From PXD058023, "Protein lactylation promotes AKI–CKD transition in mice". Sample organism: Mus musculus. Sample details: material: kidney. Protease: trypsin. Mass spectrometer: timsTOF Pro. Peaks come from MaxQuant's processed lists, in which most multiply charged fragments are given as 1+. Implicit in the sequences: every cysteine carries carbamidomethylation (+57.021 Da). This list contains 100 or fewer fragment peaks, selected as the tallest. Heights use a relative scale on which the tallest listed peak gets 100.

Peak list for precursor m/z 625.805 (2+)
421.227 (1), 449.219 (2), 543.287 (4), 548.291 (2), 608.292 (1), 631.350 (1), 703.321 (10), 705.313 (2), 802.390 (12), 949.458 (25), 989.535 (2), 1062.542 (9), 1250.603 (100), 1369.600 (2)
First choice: GMIFVCSATHK
Confidence: 0.99
Close rivals: none
PTMs: only the fixed ones; Elemental formula: C54H87N15O15S2; Calculated monoisotopic mass: 1249.5947 Da; Cleavages seen: 5 of 10; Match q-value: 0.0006; Observed mass: 1249.595 Da
Peaks accounted for:
543.287: y5
703.321: y6
802.390: y7
949.458: y8
1062.542: y9
449.219: b4
548.291: b5
421.227: a4
1250.603: parent